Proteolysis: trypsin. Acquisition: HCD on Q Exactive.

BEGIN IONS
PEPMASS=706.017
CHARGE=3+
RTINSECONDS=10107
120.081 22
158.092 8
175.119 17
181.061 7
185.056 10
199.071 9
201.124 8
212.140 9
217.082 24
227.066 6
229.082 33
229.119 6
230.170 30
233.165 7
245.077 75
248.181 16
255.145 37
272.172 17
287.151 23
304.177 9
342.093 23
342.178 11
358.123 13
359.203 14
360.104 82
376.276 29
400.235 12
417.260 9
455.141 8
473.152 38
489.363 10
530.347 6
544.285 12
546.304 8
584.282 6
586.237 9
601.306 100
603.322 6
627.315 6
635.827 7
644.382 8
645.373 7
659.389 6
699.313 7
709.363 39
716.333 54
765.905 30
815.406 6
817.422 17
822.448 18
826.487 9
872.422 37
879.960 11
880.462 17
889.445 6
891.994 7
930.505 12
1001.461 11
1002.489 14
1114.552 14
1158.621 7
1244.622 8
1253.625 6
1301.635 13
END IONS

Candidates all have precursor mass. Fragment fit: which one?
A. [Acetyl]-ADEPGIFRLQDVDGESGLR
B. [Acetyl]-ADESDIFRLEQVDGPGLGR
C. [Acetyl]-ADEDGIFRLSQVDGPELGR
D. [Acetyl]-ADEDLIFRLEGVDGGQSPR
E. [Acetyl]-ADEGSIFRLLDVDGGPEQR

D fits best. Matched b and y ions per candidate: 4 for A, 4 for B, 6 for C, 23 for D and 4 for E.

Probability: 99%
Labelled peaks: F immonium = 120.08, y1-NH3 = 158.09, y1 = 175.12, int. DL-CO = 201.12, int. DE-CO = 217.08, int. DE-H2O = 227.07, b2 = 229.08, int. DL = 229.12, int. DE = 245.08, y2-NH3 = 255.15, y2 = 272.17, int. FR = 304.18, int. DED-H2O = 342.09, y3-NH3 = 342.18, b3 = 358.12, y3 = 359.20, int. DED = 360.10, int. IFR = 417.26, b4-H2O = 455.14, b4 = 473.15, int. LIFR = 530.35, y5 = 544.29, int. FRLE = 546.30, y6-NH3 = 584.28, b5 = 586.24, y6 = 601.31, y12-NH3^2 = 627.32, y12^2 = 635.83, b6 = 699.31, y13^2 = 709.36, y7 = 716.33, y14^2 = 765.91, y8 = 815.41, y15^2 = 822.45, y9 = 872.42, y16^2 = 879.96, y16^2+i = 880.46, y10 = 1001.46, b8 = 1002.49, y11 = 1114.55, b10 = 1244.62, y12-NH3 = 1253.63, b11 = 1301.64